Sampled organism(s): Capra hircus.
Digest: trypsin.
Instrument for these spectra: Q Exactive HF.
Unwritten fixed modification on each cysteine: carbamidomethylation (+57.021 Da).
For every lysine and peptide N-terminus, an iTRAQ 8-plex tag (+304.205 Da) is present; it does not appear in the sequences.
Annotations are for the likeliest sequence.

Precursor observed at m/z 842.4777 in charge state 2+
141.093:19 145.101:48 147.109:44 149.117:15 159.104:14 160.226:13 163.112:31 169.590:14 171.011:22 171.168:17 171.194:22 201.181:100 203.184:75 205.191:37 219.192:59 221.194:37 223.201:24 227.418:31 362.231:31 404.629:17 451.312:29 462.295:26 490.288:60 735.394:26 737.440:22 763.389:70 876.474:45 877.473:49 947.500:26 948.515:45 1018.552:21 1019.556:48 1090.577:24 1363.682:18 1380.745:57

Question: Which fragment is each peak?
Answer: 451.312 is y1 +K, 737.440 is y5, 362.231 is b1 +G, 490.288 is b2 +Q, 763.389 is b5 +SGE, 876.474 is b6 +L, 947.500 is b7 +A, 1018.552 is b8 +A, 1090.577 is y9-NH3, 462.295 is a2, 877.473 is b6 M+1

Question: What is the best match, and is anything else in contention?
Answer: GQSGELAAASGK
Probability: 0.99

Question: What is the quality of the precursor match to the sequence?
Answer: The mass error is -0.3 ppm, as the calculated m/z is 842.4779.

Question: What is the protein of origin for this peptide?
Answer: Talin 2 (TLN2, A0A452FHY8), residues 1264 to 1275; number of other genes with the same peptide: 1.

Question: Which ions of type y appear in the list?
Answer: y1 and y5.